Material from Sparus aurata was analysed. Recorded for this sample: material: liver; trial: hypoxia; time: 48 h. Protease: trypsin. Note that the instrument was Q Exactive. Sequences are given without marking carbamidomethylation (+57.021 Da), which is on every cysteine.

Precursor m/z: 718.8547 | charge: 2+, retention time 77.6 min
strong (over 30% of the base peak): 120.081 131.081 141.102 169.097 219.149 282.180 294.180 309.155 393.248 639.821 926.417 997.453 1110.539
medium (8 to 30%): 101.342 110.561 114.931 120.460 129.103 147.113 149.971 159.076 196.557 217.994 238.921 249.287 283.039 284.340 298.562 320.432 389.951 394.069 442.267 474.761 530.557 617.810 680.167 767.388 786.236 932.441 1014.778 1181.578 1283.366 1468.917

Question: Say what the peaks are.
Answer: 147.113 -> y(1), 294.180 -> y(2), 393.248 -> y(3), 926.417 -> y(8), 997.453 -> y(9), 1110.539 -> y(10), 1181.578 -> y(11), 639.821 -> y(12)++, 159.076 -> b(2), 129.103 -> y(1)-H2O, 309.155 -> b(4)-H2O, 131.081 -> a(2), 282.180 -> int PAL, 120.081 -> imm F

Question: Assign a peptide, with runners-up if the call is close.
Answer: SAPALACGNAMVFK
Confidence in the match: 99%

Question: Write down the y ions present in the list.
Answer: y1, y2, y3, y8, y9, y10, y11 and y12.